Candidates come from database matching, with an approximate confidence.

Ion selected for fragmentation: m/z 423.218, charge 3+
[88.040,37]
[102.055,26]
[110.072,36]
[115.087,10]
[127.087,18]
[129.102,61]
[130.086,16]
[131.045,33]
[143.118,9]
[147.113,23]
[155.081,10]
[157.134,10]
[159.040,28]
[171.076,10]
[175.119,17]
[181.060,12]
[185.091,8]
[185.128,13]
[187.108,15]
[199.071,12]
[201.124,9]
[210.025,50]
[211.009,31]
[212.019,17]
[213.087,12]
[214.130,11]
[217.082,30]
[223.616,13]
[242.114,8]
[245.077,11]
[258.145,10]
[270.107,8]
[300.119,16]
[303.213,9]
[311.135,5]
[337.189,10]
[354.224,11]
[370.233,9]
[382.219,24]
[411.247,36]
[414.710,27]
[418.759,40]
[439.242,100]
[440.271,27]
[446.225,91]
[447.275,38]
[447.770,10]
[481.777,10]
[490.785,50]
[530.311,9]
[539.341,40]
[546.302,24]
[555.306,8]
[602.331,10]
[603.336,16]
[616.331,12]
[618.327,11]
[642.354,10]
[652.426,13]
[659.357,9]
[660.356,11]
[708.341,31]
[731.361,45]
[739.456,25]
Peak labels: 88.040 is imm(D), 102.055 is imm(E), 110.072 is imm(H), 129.102 is y1-18, 130.086 is y1-17, 131.045 is a1, 147.113 is y1, 159.040 is b1, 242.114 is internal SGP, 303.213 is y2, 370.233 is y6^2, 418.759 is y7^2, 440.271 is y3, 481.777 is y9-18^2, 490.785 is y9^2, 539.341 is y4, 546.302 is y10-18^2, 555.306 is y10^2, 652.426 is y5, 739.456 is y6
Peptide: (carb)-DESGPSIVHRK - 99%
Mods: carbamylation on the N-terminus
Matched intensity: 37%
Bond coverage: 9 of 10
Measured neutral mass: 1266.632 Da
Order not fixed by the main ion series: S3-G4

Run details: The biological material was derived from Homo sapiens. Recorded for this sample: material: lung tissue; clinical group: lung adenocarcinoma tumor; method: nanoLC-MS/MS, Q Exactive Plus, data-dependent, label-free. The fragmentation method was HCD.